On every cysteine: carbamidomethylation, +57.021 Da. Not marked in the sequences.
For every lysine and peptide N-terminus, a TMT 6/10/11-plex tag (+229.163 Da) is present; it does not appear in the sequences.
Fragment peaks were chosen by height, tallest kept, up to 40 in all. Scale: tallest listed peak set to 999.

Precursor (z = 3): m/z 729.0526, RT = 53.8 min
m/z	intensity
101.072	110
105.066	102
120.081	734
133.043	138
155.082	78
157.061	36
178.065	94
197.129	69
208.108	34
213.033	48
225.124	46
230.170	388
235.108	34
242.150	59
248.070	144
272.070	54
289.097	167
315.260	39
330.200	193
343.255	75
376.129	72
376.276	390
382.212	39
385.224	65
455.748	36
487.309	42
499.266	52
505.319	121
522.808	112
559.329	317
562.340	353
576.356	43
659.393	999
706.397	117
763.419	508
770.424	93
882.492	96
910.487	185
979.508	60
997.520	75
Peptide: LTDFGFSCQLQPGEK 99%
Mods: only the fixed ones
Calculated monoisotopic mass: 2184.1291 Da
Bonds covered: 10 of 14
Protein's organism: Mus musculus
Neutral mass: 2184.136 Da
Explained peaks: 376.276 [y1], 505.319 [y2], 562.340 [y3], 659.393 [y4], 330.200 [y4^2+], 343.255 [b1], 559.329 [b3], 706.397 [b4], 763.419 [b5], 910.487 [b6], 997.520 [b7], 487.309 [y2-H2O], 770.424 [y5-NH3], 385.224 [y5-H2O^2+], 979.508 [b7-H2O], 315.260 [a1], 882.492 [a6], 155.082 [internal PG], 235.108 [internal FS], 242.150 [internal QL], 248.070 [internal SC], 289.097 [internal CQ], 376.129 [internal SCQ], 101.072 [Q immonium], 120.081 [F immonium], 133.043 [C(cam) immonium], 230.170 [cleaved tag]

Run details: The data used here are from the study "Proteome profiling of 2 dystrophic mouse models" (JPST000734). The sample was prepared from Mus musculus. The protease here was trypsin. How were the spectra acquired? On Q Exactive, using HCD.